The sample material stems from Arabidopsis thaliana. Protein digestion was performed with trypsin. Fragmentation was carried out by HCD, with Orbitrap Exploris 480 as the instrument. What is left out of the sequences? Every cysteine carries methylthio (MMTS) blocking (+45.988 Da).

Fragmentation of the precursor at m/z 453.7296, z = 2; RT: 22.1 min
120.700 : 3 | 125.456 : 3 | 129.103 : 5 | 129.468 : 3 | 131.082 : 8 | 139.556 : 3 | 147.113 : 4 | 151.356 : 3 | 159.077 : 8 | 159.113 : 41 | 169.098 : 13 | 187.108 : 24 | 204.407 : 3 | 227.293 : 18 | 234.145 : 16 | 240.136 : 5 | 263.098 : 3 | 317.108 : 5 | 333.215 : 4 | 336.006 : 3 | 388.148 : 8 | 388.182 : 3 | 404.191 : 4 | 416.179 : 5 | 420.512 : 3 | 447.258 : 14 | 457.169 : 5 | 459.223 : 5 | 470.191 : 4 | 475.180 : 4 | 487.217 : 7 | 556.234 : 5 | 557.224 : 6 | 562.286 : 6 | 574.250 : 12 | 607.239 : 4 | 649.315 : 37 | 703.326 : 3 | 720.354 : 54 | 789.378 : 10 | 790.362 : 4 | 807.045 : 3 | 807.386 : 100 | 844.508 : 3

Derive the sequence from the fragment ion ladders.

From precursor m/z 453.7296 and charge 2+, the neutral mass comes to 905.445 Da.

y ions in order from the C-terminus, measured from water plus a proton (19.018):
y1 147.113: +128.095 = K
y2 234.145: +87.032 = S
y3 333.215: +99.070 = V
y4 447.258: +114.043 = N
y5 562.286: +115.028 = D
y6 649.315: +87.029 = S
y7 720.354: +71.039 = A
y8 807.386: +87.032 = S
From the last y ion to the intact peptide (MH+): 99.07 = V

b series, N-terminal residue first, counted from a proton (1.007):
b2 187.108: +186.101 = a gap, perhaps S + V
b? 574.250: +387.142 = residues left unassigned
What remains between the final b ion and the whole peptide (MH+, less water)? 314.19 = a gap, perhaps K + W

The spectrum is assigned to VSASDNVSK, calculated mass 905.445 Da.

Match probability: 99%
Fragment ions:
147.113,y1
234.145,y2
333.215,y3
447.258,y4
562.286,y5
649.315,y6
720.354,y7
807.386,y8
404.191,y8^2
187.108,b2
574.250,b6
129.103,y1-H2O
703.326,y7-NH3
789.378,y8-H2O
790.362,y8-NH3
169.098,b2-H2O
240.136,b3-H2O
556.234,b6-H2O
557.224,b6-NH3
159.113,a2
131.082,SA-CO internal
159.077,SA internal
317.108,SDN internal
388.148,ASDN internal
416.179,SDNV internal